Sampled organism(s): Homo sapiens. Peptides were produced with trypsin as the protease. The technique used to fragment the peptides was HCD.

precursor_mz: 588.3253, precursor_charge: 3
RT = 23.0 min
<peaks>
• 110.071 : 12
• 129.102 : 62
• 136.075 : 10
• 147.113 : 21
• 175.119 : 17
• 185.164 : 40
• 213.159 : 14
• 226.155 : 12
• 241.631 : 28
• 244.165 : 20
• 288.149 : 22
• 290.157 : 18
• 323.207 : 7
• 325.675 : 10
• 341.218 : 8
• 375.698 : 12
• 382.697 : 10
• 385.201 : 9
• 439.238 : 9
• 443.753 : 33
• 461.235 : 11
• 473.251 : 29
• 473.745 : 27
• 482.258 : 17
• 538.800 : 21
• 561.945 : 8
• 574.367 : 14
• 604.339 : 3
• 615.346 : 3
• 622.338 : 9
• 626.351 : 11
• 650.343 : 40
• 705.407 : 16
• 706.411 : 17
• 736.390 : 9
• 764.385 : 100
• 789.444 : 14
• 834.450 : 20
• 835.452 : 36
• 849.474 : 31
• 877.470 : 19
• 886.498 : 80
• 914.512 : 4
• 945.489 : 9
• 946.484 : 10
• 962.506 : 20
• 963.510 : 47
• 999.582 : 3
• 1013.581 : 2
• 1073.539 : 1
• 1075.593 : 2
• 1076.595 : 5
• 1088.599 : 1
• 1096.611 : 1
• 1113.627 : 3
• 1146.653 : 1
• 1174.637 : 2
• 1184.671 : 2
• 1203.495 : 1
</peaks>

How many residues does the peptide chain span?
The peptide has 16 residues.

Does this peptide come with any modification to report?
None to report.

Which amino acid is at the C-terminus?
Lysine (K)

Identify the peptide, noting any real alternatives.
RMPPPANLPSLKAENK
ID confidence: firm

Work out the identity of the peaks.
129.10 y1-H2O
147.11 y1
241.63 b4++
288.15 b2
290.16 b5++
325.68 b6++
382.70 b7++
385.20 b3
439.24 b8++
443.75 y8++
461.24 y4
482.26 b4
626.35 int. PSLKAE
650.34 b6
736.39 a7
764.39 b7
789.44 y7
849.47 a8
877.47 b8
886.50 y8
999.58 y9
1113.63 y10
1174.64 b11
1184.67 y11